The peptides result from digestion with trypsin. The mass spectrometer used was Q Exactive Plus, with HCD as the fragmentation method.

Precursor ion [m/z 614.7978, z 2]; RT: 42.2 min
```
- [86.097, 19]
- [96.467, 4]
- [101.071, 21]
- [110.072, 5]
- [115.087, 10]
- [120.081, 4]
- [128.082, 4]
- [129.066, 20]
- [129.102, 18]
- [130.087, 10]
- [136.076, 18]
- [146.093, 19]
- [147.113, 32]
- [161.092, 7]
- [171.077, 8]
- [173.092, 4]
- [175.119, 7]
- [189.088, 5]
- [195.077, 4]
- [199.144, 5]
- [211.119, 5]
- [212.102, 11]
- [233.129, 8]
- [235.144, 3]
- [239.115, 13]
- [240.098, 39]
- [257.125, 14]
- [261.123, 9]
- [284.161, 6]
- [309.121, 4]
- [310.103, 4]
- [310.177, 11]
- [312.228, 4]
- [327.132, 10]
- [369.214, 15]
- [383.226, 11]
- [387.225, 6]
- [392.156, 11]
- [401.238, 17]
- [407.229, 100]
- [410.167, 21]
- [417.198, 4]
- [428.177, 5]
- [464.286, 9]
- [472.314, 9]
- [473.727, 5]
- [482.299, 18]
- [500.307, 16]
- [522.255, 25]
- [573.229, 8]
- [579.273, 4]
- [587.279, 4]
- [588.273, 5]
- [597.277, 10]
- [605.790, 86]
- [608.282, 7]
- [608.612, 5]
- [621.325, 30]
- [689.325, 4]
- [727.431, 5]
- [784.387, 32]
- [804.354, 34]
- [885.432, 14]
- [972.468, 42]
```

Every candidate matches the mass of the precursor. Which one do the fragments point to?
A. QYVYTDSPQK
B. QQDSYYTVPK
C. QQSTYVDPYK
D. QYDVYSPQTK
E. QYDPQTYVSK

Choice C, QQSTYVDPYK. Matches (b and y ions) = 1 for A, 3 for B, 9 for C, 1 for D and 1 for E.

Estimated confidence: firm
Peaks accounted for: y1 = 147.113; y2 = 310.177; y3 = 407.229; y4 = 522.255; y5 = 621.325; y6 = 784.387; y7 = 885.432; y8 = 972.468; b2 = 257.125; y1-H2O = 129.102; y1-NH3 = 130.087; b2-H2O = 239.115; b2-NH3 = 240.098; b3-NH3 = 327.132; b4-NH3 = 428.177; b6-H2O = 689.325; b7-H2O = 804.354; a1 = 101.071; parent-H2O(2+) = 605.790; int ST-CO = 161.092; int ST-H2O = 171.077; int ST = 189.088; int PY-CO = 233.129; int PY = 261.123; Imm-Y = 136.076